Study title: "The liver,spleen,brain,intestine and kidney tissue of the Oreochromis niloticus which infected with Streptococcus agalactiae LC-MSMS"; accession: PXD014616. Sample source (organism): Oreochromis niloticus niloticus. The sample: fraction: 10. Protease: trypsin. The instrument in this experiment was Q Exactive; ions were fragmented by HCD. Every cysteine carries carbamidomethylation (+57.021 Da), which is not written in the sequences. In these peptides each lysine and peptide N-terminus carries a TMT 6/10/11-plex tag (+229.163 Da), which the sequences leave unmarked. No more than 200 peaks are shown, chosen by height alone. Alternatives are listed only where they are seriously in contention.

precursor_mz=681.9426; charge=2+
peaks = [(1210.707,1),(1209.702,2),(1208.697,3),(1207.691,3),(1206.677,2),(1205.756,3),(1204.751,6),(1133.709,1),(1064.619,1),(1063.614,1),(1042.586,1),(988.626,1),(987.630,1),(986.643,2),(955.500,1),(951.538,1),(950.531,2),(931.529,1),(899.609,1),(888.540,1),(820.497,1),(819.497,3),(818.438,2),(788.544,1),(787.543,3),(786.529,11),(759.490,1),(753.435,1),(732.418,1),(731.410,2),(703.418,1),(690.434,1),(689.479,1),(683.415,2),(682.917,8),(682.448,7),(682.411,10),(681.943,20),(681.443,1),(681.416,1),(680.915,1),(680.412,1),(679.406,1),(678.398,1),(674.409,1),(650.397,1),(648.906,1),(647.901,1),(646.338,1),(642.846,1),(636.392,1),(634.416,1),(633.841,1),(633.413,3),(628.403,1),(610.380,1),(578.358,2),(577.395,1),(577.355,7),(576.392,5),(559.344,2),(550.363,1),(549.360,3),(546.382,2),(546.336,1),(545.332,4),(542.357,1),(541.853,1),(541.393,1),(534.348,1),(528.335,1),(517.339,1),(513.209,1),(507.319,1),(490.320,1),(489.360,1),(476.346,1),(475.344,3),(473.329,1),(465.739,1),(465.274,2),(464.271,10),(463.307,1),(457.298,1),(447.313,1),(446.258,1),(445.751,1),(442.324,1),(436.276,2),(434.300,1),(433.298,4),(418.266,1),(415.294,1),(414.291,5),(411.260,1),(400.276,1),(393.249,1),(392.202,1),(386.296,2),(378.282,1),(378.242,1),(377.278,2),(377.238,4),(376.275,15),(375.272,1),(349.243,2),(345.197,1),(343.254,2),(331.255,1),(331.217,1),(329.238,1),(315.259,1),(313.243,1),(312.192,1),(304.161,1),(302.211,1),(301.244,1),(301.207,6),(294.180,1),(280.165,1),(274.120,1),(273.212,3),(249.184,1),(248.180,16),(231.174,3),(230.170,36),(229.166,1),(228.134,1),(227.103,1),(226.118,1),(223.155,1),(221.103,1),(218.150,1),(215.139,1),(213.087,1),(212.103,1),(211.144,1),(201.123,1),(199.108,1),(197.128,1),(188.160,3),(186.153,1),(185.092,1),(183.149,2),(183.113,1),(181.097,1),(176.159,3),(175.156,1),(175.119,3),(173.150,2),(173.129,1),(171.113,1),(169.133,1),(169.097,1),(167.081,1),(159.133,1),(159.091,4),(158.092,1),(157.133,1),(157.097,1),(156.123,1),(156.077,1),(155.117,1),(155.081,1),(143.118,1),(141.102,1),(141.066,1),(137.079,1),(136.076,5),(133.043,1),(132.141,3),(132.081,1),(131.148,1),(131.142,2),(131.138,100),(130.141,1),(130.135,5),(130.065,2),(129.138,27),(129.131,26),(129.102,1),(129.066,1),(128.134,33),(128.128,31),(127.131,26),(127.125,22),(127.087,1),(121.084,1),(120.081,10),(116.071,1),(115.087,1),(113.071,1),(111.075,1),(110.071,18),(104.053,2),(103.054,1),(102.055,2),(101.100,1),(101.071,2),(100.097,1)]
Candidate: FSLPITVK (very strong, 99%)
Elemental formula: C60[13C]8H113N11[15N]2O15
Monoisotopic mass: 1361.8688 Da
Matched intensity: 65%
Cleavages seen: 7 of 7
Protein: Cadherin 17, LI cadherin (liver-intestine) (CDH17, I3JFJ2)
Position in protein: 785-792
Cleavage: one end was not made by the enzyme
Order not fixed by the main ion series: none
Explained peaks:
- imm(F), 120.08
- imm(F) iso1, 121.08
- tag reporter, 127.13
- tag reporter, 127.13
- tag reporter, 128.13
- tag reporter, 128.13
- tag reporter, 129.13
- tag reporter, 129.14
- tag reporter, 130.14
- tag reporter, 130.14
- tag reporter, 131.14
- tag reporter, 131.14
- tag reporter, 131.15
- tag ion, 230.17
- tag ion iso1, 231.17
- int(PIT-H2O), 294.18
- int(PIT), 312.19
- a1, 349.24
- y1, 376.28
- b1, 377.24
- y1 iso1, 377.28
- b1 iso1, 378.24
- y1 iso2, 378.28
- int(SLPI), 411.26
- a2, 436.28
- b2-H2O, 446.26
- b2, 464.27
- b2 iso1, 465.27
- y2, 475.34
- y2 iso1, 476.35
- a3, 549.36
- a3 iso1, 550.36
- b3-H2O, 559.34
- y3, 576.39
- b3, 577.36
- y3 iso1, 577.40
- b3 iso1, 578.36
- b4, 674.41
- precursor++, 681.94
- precursor++ iso1, 682.45
- y4, 689.48
- y5, 786.53
- b6, 888.54
- y6, 899.61
- y7, 986.64